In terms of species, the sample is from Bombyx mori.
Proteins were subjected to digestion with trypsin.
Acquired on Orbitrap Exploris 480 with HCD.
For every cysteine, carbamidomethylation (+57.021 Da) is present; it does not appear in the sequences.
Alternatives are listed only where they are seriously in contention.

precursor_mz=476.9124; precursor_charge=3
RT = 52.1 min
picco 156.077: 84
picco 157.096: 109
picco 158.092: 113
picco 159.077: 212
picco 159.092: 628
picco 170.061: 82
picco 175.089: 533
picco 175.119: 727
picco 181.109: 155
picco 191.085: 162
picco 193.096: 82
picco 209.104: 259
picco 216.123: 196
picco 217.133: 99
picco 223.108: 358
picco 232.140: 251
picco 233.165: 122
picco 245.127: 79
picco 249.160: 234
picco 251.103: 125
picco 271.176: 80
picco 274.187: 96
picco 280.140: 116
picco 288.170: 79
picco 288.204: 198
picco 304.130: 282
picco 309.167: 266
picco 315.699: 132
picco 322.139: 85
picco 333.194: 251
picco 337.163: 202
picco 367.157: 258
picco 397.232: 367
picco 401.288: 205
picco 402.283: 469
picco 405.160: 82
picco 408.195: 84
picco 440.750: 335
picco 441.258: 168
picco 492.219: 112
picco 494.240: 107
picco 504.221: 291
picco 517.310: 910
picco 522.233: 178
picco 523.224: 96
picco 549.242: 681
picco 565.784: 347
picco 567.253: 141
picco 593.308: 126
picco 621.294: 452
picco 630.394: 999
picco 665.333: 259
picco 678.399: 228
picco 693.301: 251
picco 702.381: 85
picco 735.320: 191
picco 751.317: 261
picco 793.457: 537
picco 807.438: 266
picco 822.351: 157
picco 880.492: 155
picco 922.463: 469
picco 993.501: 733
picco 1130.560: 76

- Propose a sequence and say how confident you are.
  VGAAHADEGGYILR
Conf.: firm, 99%

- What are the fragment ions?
    157.10 b2
  158.09 y1-NH3
  175.12 y1
  271.18 y2-NH3
  280.14 internal AAH
  288.20 y2
  337.16 internal GAAH
  401.29 y3
  565.78 y10²⁺
  665.33 y13²⁺
  678.40 y6
  807.44 y7
  922.46 y8
  993.50 y9
  1130.56 y10

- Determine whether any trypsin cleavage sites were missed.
  There are none.

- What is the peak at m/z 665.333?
  The peak at m/z 665.333 belongs to y13²⁺, i.e. the last 13 residues (GAAHADEGGYILR), charge 2+.

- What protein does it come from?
  Carboxylic ester hydrolase (A0A8R2AXK6), residues 434 to 447.